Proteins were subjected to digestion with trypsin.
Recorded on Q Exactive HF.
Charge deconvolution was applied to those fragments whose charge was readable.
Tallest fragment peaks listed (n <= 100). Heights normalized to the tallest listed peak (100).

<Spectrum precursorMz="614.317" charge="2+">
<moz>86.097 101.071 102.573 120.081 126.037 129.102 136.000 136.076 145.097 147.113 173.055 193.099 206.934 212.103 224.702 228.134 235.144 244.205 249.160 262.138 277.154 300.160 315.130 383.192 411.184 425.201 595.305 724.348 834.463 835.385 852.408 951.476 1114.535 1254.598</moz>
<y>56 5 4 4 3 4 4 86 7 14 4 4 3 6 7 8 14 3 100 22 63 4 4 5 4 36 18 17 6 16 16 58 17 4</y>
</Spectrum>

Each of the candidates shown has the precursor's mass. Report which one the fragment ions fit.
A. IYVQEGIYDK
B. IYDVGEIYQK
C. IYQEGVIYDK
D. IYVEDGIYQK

The peptide is IYVQEGIYDK (A).

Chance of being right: 99%
What each peak is:
ion	m/z
Imm-L/I	86.10
Imm-Q	101.07
y1-H2O	129.10
Imm-Y	136.08
y1	147.11
internal VQ	228.13
a2	249.16
y2	262.14
b2	277.15
internal QEG	315.13
y3	425.20
y5	595.31
y6	724.35
y7-NH3	835.39
y7	852.41
y8	951.48
y9	1114.54